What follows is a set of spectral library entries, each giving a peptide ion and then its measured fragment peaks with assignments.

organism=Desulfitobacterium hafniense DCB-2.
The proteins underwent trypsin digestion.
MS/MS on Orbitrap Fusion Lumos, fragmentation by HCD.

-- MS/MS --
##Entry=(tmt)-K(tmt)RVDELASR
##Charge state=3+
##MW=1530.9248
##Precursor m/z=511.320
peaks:
100.113 : 7,
110.072 : 12,
115.087 : 5,
116.071 : 8,
139.088 : 5,
146.082 : 4,
158.094 : 16 = y1-NH3,
167.083 : 25,
173.130 : 6,
175.120 : 37 = y1,
178.251 : 14,
195.078 : 44,
224.104 : 5,
230.172 : 17 = whole tag,
232.142 : 21,
245.126 : 5 = y2-NH3,
252.100 : 6,
259.077 : 15,
262.183 : 4,
302.087 : 6,
319.114 : 7,
319.882 : 5,
343.175 : 10,
361.185 : 21,
414.295 : 8,
424.177 : 4,
446.275 : 8 = y4,
457.249 : 6,
470.807 : 6 = b4-NH3^2+,
479.262 : 100,
479.320 : 24 = b4^2+,
479.693 : 6,
491.307 : 6,
499.974 : 5,
503.748 : 4,
505.315 : 7 = p-H2O^3+,
505.646 : 32 = p-NH3^3+,
505.978 : 49 = p-NH3^3+ iso1,
525.329 : 7,
529.845 : 4,
535.328 : 7 = b5-NH3^2+,
543.842 : 10 = b5^2+,
544.311 : 8,
575.318 : 16 = y5,
621.904 : 4,
622.406 : 5,
629.329 : 11,
635.902 : 5 = b7^2+,
636.403 : 5 = b7^2+ iso1,
659.397 : 4,
678.901 : 8,
679.401 : 14,
680.903 : 10,
684.372 : 4,
687.413 : 8,
687.913 : 24,
689.916 : 17,
707.286 : 10,
712.366 : 7,
746.297 : 6,
755.409 : 7,
764.307 : 81,
789.415 : 4 = y7,
801.412 : 4
Reliability: 98%

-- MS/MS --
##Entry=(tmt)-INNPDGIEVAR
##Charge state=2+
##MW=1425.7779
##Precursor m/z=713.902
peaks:
114.067 : 3,
115.088 : 3,
116.072 : 3,
143.119 : 7 = int GI-CO,
158.094 : 9 = y1-NH3,
171.114 : 7 = int GI,
173.151 : 3,
175.120 : 40 = y1,
178.255 : 5,
186.154 : 4,
188.161 : 6,
201.125 : 3,
213.089 : 4 = int PD,
229.095 : 3 = int NN,
229.131 : 11 = y2-NH3,
230.172 : 71 = whole tag,
246.158 : 7 = y2,
270.111 : 13 = int PDG,
300.158 : 9 = int GIE,
315.262 : 23 = a1,
328.201 : 4 = y3-NH3,
337.190 : 5,
343.257 : 19 = b1,
345.227 : 19 = y3,
355.200 : 7,
383.196 : 4 = int PDGI,
429.306 : 3 = a2,
457.301 : 21 = b2,
474.271 : 4 = y4,
512.239 : 8 = int PDGIE,
526.324 : 4,
543.350 : 14 = a3,
571.345 : 32 = b3,
611.309 : 3 = int PDGIEV,
644.378 : 100 = y6,
659.326 : 4,
668.399 : 3 = b4,
705.389 : 7 = p-NH3^2+,
742.378 : 5 = y7-NH3,
759.405 : 3 = y7,
766.400 : 3 = b5-NH3,
783.426 : 27 = b5,
823.421 : 4 = b6-NH3,
839.434 : 4 = y8-NH3,
840.448 : 39 = b6,
856.459 : 25 = y8,
925.537 : 8 = a7,
953.473 : 4 = y9-NH3,
953.533 : 12 = b7,
970.502 : 9 = y9,
1054.580 : 3 = a8,
1065.550 : 3 = b8-NH3,
1067.519 : 7 = y10-NH3,
1082.576 : 23 = b8,
1084.546 : 28 = y10,
1095.515 : 4,
1181.646 : 4 = b9,
1197.630 : 10,
1251.642 : 5,
1254.653 : 4,
1268.668 : 25,
1269.667 : 30,
1271.677 : 16,
1272.675 : 19
Reliability: 99%